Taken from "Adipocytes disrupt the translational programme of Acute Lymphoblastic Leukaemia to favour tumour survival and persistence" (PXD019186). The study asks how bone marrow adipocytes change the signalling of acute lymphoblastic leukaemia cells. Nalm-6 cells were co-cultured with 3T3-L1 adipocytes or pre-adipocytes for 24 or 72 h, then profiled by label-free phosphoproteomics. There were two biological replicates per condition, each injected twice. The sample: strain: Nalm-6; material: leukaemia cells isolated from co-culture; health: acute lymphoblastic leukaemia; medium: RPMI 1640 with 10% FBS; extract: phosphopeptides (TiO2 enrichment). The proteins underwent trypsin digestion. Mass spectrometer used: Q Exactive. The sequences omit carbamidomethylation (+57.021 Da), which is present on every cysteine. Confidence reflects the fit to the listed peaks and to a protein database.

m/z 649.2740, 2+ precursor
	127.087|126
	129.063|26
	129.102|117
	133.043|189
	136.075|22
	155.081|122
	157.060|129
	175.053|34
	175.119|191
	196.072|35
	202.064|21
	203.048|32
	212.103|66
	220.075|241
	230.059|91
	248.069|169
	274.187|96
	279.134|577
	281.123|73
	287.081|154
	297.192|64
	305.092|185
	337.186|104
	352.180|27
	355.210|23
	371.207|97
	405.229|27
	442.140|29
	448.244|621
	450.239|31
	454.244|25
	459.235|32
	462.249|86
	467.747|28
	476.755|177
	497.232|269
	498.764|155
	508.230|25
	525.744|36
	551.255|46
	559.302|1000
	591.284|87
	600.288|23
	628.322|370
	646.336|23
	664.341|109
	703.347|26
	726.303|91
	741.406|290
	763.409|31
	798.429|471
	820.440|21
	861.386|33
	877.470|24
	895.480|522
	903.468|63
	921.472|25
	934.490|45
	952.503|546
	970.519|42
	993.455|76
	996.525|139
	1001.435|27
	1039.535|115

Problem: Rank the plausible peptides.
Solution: CSGPGLS[Phospho]PGMVR
Match confidence: 0.99

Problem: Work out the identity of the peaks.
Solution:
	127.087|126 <internal GP-CO>
	129.063|26 <unknown>
	129.102|117 <unknown>
	133.043|189 <a1>
	136.075|22 <unknown>
	155.081|122 <internal GP>
	157.060|129 <unknown>
	175.053|34 <unknown>
	175.119|191 <y1>
	196.072|35 <unknown>
	202.064|21 <unknown>
	203.048|32 <unknown>
	212.103|66 <internal GPG>
	220.075|241 <a2>
	230.059|91 <b2-H2O>
	248.069|169 <b2>
	274.187|96 <y2>
	279.134|577 <unknown>
	281.123|73 <unknown>
	287.081|154 <b3-H2O>
	297.192|64 <unknown>
	305.092|185 <b3>
	337.186|104 <unknown>
	352.180|27 <unknown>
	355.210|23 <unknown>
	371.207|97 <y7-H3PO4++>
	405.229|27 <y3>
	442.140|29 <unknown>
	448.244|621 <y9-H3PO4++>
	450.239|31 <unknown>
	454.244|25 <unknown>
	459.235|32 <unknown>
	462.249|86 <y4>
	467.747|28 <unknown>
	476.755|177 <y10-H3PO4++>
	497.232|269 <y9++>
	498.764|155 <unknown>
	508.230|25 <unknown>
	525.744|36 <y10++>
	551.255|46 <unknown>
	559.302|1000 <y5>
	591.284|87 <unknown>
	600.288|23 <precursor-H3PO4++>
	628.322|370 <y6-H3PO4>
	646.336|23 <unknown>
	664.341|109 <unknown>
	703.347|26 <unknown>
	726.303|91 <y6>
	741.406|290 <y7-H3PO4>
	763.409|31 <unknown>
	798.429|471 <y8-H3PO4>
	820.440|21 <unknown>
	861.386|33 <unknown>
	877.470|24 <unknown>
	895.480|522 <y9-H3PO4>
	903.468|63 <unknown>
	921.472|25 <unknown>
	934.490|45 <unknown>
	952.503|546 <y10-H3PO4>
	970.519|42 <unknown>
	993.455|76 <y9>
	996.525|139 <unknown>
	1001.435|27 <unknown>
	1039.535|115 <y11-H3PO4>

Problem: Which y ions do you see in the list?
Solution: y1, y2, y3, y4, y5, y6, y9 and y10.

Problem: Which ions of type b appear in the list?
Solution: b2 and b3.

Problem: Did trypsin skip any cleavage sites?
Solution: Zero.